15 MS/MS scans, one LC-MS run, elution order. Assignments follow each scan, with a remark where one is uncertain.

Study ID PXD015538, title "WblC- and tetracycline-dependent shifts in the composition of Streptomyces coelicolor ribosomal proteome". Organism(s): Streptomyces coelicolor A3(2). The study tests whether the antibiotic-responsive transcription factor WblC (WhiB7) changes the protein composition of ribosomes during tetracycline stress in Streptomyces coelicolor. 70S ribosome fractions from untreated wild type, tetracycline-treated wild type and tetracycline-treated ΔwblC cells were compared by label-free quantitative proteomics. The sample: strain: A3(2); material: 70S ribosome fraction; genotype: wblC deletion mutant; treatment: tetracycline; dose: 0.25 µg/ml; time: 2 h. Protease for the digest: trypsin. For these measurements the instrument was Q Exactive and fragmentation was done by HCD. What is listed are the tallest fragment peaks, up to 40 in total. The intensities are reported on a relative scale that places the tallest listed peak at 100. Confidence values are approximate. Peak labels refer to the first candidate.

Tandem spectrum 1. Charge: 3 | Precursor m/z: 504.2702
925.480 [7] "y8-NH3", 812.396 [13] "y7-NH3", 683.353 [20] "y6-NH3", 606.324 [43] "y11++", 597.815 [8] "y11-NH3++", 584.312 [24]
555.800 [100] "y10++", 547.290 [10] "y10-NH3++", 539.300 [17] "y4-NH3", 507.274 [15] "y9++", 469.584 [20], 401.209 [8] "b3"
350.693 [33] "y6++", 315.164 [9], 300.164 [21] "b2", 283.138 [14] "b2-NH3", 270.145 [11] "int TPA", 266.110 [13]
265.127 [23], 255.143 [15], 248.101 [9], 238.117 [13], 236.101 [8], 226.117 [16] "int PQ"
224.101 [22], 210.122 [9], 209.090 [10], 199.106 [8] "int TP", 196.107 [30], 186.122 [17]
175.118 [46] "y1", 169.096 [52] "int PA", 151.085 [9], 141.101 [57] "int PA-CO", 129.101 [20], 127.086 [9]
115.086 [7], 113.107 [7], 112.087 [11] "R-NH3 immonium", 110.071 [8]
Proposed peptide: NK[Carbamidomethyl]TPALEGSPQRR - 0.20 / [Carbamidomethyl]-NKTPALEGSPQRR - 0.20
Positional isomers that this scan does not fully resolve.

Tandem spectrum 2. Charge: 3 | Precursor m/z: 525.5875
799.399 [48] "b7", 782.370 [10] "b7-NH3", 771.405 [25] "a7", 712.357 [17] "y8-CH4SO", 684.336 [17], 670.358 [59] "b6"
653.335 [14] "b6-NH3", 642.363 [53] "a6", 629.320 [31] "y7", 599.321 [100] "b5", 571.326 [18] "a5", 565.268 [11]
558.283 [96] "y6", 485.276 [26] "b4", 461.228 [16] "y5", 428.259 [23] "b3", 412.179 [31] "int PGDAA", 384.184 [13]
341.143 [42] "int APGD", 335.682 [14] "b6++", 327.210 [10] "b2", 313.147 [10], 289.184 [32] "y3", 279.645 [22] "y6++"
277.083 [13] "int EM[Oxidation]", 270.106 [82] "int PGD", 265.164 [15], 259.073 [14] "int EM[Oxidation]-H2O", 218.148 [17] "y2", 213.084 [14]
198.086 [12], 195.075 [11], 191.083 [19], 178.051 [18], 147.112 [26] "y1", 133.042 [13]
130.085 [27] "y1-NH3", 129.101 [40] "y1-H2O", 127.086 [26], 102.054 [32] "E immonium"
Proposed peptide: [Carbamidomethyl]-RLTGNAEM[Oxidation]APGDAAK - 0.70

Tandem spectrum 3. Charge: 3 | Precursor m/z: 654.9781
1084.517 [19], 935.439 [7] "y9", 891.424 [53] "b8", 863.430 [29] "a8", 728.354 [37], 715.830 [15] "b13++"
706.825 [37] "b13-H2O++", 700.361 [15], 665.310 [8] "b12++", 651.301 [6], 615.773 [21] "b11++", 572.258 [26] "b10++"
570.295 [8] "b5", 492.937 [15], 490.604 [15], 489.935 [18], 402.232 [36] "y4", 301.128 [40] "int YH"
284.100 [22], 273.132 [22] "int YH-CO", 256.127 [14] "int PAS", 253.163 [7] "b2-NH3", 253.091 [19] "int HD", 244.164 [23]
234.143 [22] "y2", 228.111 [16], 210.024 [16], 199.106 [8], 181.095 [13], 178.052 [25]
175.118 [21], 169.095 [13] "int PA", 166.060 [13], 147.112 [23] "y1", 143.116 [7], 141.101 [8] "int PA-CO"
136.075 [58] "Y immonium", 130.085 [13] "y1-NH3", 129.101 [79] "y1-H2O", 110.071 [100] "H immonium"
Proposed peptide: LRNAN[Deamidated]SAYHDSVTMPASK - 0.50 / LRN[Deamidated]ANSAYHDSVTMPASK - 0.45
Positional isomers that this scan does not fully resolve.

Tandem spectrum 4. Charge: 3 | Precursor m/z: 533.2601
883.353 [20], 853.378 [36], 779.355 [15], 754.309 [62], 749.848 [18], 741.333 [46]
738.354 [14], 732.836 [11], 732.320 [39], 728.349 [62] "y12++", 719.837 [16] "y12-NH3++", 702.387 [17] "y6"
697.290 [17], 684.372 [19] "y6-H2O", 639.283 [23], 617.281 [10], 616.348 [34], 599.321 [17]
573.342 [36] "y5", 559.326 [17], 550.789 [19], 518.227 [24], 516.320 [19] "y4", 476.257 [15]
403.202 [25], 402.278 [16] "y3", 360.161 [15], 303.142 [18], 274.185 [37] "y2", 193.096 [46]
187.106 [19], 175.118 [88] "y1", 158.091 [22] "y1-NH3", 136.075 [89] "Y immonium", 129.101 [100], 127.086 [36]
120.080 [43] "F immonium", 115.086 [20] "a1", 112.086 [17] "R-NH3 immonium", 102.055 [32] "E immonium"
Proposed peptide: [Carbamyl]-VGYRFDDEGNKVR - 0.80 / VGYRFDDEGNK[Carbamyl]VR - 0.05
Positional isomers that this scan does not fully resolve.

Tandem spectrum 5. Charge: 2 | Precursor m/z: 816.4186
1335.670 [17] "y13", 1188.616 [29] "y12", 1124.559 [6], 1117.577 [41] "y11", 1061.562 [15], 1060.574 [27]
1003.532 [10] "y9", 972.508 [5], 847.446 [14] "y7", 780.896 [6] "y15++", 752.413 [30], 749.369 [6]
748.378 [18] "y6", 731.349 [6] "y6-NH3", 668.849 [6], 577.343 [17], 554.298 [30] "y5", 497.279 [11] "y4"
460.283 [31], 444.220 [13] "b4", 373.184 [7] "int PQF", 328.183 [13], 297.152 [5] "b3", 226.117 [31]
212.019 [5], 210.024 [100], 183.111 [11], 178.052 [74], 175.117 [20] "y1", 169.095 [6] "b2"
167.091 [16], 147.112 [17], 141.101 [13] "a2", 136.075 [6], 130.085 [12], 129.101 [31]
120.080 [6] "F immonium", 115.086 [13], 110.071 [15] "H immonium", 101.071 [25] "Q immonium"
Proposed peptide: APQFAGGGVVH[Carbamidomethyl]GPQPR - 0.90

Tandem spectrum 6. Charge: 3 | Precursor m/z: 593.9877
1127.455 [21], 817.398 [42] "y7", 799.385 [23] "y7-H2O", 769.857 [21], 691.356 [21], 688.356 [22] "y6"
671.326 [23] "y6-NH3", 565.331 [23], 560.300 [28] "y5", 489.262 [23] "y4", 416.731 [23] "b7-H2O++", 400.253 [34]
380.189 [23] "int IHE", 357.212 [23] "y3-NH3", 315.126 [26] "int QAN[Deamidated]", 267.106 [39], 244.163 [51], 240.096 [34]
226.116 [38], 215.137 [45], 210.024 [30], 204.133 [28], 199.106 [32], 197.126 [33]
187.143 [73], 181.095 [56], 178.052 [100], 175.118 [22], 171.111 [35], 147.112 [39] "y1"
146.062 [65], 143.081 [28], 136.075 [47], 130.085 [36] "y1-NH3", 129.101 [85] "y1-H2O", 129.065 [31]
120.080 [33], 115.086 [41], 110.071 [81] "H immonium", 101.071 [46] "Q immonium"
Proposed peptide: KIHEIQTIEQAN[Deamidated]QVK - 0.80 / KIHEIQTIEQANQ[Deamidated]VK - 0.10
Positional isomers that this scan does not fully resolve.

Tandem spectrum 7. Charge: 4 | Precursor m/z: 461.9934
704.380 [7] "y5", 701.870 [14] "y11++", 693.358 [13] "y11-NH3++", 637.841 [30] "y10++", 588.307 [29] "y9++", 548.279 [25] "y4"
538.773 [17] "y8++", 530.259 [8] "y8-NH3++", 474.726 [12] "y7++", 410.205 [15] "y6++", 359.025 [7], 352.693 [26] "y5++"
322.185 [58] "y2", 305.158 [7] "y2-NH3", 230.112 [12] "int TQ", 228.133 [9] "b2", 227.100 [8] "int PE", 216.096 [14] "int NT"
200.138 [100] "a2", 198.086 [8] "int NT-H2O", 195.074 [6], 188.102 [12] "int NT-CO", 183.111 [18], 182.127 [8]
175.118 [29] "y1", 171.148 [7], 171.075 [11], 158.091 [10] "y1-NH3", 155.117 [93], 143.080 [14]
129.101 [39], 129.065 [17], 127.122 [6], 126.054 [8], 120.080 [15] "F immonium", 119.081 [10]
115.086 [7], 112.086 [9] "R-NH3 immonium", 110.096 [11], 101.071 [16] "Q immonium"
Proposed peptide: [Carbamidomethyl]-GINTQVVKEDRPEFR - 0.70

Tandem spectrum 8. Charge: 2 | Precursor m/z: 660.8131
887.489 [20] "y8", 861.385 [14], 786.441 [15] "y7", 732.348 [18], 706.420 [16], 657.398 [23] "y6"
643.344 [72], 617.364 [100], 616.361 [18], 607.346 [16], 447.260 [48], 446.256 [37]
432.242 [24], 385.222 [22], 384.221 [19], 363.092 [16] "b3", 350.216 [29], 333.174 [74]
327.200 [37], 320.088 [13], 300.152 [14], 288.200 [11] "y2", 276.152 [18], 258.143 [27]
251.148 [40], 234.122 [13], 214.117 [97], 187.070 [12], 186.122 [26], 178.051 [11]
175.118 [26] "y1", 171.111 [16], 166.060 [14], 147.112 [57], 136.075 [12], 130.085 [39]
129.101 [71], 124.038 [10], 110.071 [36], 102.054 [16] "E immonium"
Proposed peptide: [Carbamyl]-GM[Oxidation]DATEAQAVLR - 0.35

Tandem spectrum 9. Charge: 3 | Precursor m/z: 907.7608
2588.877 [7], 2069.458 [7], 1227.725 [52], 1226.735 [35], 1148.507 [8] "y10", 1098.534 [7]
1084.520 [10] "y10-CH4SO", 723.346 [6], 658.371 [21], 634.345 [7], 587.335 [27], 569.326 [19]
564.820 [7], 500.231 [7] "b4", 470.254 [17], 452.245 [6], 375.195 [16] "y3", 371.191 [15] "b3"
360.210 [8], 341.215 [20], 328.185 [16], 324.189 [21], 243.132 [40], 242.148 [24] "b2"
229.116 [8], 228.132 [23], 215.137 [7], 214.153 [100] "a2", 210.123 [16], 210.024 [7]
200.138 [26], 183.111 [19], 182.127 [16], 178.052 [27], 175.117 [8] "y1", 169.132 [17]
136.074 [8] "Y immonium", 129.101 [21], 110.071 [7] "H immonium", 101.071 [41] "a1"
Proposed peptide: [Carbamidomethyl]-AIEEIGKYHPTYNPSVM[Oxidation]EVDAER - 0.35

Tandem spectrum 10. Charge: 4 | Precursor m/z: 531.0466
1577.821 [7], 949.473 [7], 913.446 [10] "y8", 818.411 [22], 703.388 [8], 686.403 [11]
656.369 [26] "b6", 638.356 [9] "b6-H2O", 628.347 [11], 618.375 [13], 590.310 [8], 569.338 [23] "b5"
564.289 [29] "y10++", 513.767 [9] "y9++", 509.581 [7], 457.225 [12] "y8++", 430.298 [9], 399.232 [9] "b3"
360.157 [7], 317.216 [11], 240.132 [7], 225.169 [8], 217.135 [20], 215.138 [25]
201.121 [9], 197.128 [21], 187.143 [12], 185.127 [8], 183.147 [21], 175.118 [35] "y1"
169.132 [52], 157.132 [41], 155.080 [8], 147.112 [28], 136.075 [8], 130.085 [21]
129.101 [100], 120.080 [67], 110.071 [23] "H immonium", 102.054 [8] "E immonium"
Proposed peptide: RIELGSPIKTLGAH[Carbamidomethyl]ETSVR - 0.35

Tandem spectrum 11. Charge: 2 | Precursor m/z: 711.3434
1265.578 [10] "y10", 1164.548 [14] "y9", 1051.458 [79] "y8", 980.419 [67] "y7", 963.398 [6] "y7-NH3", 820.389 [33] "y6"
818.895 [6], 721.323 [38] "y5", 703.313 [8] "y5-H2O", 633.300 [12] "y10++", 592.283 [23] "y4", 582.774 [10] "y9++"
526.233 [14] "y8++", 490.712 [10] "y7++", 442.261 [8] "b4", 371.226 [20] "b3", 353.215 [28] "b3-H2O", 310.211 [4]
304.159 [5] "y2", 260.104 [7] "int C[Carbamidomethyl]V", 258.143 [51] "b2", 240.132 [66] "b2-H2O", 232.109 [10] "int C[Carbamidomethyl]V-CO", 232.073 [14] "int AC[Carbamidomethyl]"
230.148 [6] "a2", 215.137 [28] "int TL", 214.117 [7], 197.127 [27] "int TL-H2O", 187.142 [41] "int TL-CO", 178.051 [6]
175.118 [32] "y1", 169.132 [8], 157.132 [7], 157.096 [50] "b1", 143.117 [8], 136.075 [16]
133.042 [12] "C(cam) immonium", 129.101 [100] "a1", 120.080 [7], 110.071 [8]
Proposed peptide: [Carbamyl]-ITLAC[Carbamidomethyl]VEC[Carbamidomethyl]KER - 0.90

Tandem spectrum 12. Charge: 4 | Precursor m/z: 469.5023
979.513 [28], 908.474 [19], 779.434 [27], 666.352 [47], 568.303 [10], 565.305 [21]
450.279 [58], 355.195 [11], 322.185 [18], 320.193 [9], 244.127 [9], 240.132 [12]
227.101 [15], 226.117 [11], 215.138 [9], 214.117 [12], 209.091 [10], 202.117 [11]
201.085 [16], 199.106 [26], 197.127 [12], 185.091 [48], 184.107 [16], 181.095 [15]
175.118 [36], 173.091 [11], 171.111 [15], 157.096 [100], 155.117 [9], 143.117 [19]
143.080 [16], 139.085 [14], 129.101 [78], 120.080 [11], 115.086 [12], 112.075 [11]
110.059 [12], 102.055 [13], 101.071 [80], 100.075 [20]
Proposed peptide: no reliable match

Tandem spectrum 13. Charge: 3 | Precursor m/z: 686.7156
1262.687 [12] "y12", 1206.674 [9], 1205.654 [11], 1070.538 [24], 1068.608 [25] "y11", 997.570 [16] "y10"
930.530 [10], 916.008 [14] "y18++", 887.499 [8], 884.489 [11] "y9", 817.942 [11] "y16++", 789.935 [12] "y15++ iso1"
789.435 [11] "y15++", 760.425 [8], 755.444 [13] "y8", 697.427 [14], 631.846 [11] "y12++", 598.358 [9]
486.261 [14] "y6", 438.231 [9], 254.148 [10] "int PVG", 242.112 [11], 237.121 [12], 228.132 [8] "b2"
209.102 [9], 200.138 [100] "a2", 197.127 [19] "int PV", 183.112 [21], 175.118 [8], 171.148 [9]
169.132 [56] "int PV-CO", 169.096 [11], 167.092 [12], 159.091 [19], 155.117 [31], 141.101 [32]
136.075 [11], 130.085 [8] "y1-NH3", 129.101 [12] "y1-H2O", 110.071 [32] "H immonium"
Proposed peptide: NIPVGTTIH[Carbamidomethyl]AIELRPGGGAK - 0.40

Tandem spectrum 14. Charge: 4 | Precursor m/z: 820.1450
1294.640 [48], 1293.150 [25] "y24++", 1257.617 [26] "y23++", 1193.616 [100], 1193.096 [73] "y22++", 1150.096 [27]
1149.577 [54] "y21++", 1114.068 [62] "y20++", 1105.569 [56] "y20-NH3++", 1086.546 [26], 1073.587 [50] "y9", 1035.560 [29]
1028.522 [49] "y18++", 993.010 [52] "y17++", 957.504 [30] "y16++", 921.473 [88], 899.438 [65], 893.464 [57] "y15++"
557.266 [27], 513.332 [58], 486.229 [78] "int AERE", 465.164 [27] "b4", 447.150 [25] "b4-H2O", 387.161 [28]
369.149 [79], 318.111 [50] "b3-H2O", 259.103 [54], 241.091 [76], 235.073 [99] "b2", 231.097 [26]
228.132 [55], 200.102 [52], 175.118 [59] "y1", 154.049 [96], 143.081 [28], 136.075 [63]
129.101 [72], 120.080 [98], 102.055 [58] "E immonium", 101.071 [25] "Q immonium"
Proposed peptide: SM[Oxidation]TEVQAESAGNAAQQAEREVGQLTKELER isolated at M+1 - 0.90

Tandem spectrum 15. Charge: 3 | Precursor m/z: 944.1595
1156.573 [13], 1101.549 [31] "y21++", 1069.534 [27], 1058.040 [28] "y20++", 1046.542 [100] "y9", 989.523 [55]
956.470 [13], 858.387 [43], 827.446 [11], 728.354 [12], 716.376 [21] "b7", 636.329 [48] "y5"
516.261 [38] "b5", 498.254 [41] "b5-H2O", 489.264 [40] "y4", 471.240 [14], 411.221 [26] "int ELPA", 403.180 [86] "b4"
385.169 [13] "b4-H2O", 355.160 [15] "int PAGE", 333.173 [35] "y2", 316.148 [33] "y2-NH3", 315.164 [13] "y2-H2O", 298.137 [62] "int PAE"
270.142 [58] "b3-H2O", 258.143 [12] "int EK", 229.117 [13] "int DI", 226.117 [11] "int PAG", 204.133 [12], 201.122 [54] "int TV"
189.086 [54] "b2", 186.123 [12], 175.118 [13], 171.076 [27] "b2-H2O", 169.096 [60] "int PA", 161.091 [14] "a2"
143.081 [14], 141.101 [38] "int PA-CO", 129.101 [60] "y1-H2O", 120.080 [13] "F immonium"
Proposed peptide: STVDILSPAGEKTGSVELPAEIFGVE[Carbamidomethyl]K - 0.25 / STVDILSPAGEKTGSVELPAEIFGVEK[Carbamidomethyl] - 0.15
Positional isomers that this scan does not fully resolve.